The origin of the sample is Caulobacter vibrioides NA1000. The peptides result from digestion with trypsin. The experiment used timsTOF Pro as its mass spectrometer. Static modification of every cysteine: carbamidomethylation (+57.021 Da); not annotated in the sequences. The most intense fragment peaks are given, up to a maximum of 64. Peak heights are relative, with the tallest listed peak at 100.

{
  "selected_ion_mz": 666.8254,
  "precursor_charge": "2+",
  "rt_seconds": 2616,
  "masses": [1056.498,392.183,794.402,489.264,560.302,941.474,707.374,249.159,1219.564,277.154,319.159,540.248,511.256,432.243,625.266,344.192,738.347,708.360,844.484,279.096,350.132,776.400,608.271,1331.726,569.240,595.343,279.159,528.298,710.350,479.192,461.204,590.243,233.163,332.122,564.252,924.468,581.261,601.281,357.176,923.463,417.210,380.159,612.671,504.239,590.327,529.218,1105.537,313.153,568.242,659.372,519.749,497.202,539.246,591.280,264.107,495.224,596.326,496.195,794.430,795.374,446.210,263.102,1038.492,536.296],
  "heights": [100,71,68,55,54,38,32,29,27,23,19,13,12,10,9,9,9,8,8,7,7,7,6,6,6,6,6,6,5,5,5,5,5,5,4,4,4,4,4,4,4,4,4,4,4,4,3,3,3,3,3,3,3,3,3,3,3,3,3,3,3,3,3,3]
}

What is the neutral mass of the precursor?
It is 1331.636 Da, since (m/z − 1.00728) × 2 gives that value.

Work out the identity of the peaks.
249.159 a2, 263.102 int. DF, 277.154 b2, 279.096 int. YD, 319.159 y3, 332.122 int. DFS-H2O, 350.132 int. DFS, 357.176 int. AGLD, 392.183 b3, 432.243 y4, 489.264 y5, 497.202 int. DFSF, 511.256 a4, 519.749 y10-H2O^2, 539.246 b4, 560.302 y6, 601.281 y11-H2O^2, 608.271 b5-H2O, 707.374 y7, 776.400 y8-H2O, 794.402 y8, 923.463 y9-H2O, 924.468 y9-H2O+i, 941.474 y9, 1038.492 y10-H2O, 1056.498 y10, 1219.564 y11

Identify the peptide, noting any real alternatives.
LYDFSFAGLDGK (prob. 0.99)

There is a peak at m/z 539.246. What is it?
The peak at m/z 539.246 belongs to b4, i.e. the first 4 residues (LYDF), charge 1+.

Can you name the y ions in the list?
y3, y4, y5, y6, y7, y8, y9, y10 and y11.